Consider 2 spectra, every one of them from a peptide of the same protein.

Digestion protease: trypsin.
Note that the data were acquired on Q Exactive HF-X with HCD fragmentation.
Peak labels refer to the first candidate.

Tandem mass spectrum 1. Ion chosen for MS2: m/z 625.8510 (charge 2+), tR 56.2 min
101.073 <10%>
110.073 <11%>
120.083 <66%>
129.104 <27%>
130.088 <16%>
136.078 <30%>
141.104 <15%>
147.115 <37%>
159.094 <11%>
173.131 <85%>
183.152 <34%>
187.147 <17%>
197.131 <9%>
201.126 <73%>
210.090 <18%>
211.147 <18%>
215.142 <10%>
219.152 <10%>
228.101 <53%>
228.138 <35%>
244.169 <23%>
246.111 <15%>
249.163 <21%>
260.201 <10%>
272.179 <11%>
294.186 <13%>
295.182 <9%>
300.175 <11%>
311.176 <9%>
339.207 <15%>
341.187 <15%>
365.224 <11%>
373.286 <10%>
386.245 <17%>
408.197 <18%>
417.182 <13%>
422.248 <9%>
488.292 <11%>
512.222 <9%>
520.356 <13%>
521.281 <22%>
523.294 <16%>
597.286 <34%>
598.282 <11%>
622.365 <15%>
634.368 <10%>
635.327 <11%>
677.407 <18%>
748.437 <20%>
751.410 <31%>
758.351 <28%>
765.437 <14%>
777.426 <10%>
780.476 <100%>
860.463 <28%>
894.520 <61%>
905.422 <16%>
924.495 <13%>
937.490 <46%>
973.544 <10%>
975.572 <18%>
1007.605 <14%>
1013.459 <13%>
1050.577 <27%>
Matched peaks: {"120.083": "Imm-F", "129.104": "y1-H2O", "130.088": "y1-NH3", "147.115": "y1", "159.094": "Imm-W", "173.131": "a2", "201.126": "b2", "294.186": "y2", "365.224": "y3", "422.248": "y4", "523.294": "y5", "622.365": "y6", "751.410": "y7", "937.490": "y8", "1050.577": "y9"}
Proposed sequence: TVIWEVTGAFK, 99%

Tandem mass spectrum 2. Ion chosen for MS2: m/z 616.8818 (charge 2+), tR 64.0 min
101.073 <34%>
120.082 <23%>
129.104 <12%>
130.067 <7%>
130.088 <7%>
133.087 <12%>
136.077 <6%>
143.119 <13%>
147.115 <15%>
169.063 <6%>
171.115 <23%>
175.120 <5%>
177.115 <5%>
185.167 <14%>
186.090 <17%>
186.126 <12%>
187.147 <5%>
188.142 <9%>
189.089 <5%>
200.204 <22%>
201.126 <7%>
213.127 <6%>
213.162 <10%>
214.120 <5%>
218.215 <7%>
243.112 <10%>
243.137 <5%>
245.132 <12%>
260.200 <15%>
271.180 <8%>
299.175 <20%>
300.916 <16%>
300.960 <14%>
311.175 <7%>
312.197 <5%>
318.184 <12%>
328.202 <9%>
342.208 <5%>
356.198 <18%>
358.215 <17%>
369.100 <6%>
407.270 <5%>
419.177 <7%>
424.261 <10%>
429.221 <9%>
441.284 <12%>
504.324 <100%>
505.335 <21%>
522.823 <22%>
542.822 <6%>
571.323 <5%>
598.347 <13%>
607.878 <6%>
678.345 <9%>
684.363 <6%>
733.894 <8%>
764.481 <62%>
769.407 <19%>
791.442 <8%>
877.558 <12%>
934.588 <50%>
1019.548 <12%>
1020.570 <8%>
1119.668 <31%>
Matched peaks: {"101.073": "Imm-Q", "120.082": "Imm-F", "129.104": "y1-H2O", "130.088": "y1-NH3", "143.119": "a2", "147.115": "y1", "171.115": "b2", "186.090": "int GQ", "243.112": "int GQG", "245.132": "int PF", "260.200": "y2", "271.180": "a3", "299.175": "b3", "318.184": "int GIF", "328.202": "a4", "356.198": "b4", "358.215": "int FLP", "407.270": "y3", "504.324": "y4", "598.347": "b6-H2O", "607.878": "precursor-H2O^2+", "764.481": "y6", "877.558": "y7", "934.588": "y8", "1119.668": "y10"}
Proposed sequence: IGQGIFLPFLK, 99%

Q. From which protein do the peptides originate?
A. dUTP diphosphatase (RAK27_03495, A0AAW9JQG0, Carnobacterium maltaromaticum).

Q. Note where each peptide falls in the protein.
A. TVIWEVTGAFK (51-61), IGQGIFLPFLK (149-159).

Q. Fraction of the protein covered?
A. 12% of the sequence (22 out of 179 residues).